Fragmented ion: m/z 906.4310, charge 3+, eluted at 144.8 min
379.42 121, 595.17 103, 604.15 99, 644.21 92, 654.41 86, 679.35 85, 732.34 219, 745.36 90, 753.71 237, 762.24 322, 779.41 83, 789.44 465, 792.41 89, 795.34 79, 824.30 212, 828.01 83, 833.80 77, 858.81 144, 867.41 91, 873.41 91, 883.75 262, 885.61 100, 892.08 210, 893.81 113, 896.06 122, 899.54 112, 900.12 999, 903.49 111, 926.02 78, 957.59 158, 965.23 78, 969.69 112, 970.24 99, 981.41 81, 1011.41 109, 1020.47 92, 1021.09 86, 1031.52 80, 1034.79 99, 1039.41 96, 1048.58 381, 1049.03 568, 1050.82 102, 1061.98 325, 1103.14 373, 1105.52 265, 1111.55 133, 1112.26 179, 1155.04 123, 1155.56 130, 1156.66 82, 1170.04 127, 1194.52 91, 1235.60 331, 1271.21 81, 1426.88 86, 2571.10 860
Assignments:
y5	595.17
y6 +H	732.34
y7 +G	789.44
y9 +EL	1031.52
y10 +Y	1194.52
y11²⁺ +I	654.41
y13²⁺ +FE	792.41
y16²⁺ +KPE	969.69
y17²⁺ +T	1020.47
y18²⁺ +G	1049.03
y19²⁺ +I	1105.52
y20²⁺ +E	1170.04
y21²⁺ +M	1235.60
b6	679.35
b13²⁺	762.24
b16²⁺ +YEL	965.23
b18²⁺ +GH	1061.98
b19²⁺ +V	1111.55
b20²⁺ +S	1155.56
b22 +YV	2571.10
y18-H2O²⁺	1039.41
b15-H2O²⁺	899.54
b5-H2O or y15³⁺	604.15
b13-H2O²⁺ or b13-NH3²⁺	753.71
y17-H2O²⁺ or y17-NH3²⁺	1011.41
Sequences that fit:
- TFMEIGTKPEFEIYELGHVSYVK (confident)
PTMs: none | Molecular formula: C127H189N27O37S | Monoisotopic mass: 2716.3458 Da | Error: -27.5 ppm | Explained intensity: 51% | Bonds covered: 16 of 22 | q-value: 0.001 | Source protein: Conserved uncharacterized protein, DUF849 (TOL2_C18210, K0NMQ6) | Protein's organism: Desulfobacula toluolica | Neutral mass: 2716.271 Da | Order not shown by the fragments: T1-F2, K8-E10, F11-E12, E15-L16, Y21-V22

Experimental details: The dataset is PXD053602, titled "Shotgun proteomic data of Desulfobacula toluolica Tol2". The sample was prepared from Desulfobacula toluolica Tol2. The study compares proteomes of the sulfate-reducing bacterium Desulfobacula toluolica Tol2 grown on different organic substrates, as part of a comparative proteogenomic analysis of six Desulfobacteraceae members. Soluble proteins were analysed by gel-free shotgun proteomics for each substrate condition. Sample details: strain: Tol2; material: cells. Proteins were cut into peptides with trypsin. Mass spectrometer used: Bruker Daltonics amaZon series. Fragment m/z values are accurate only to about 0.5.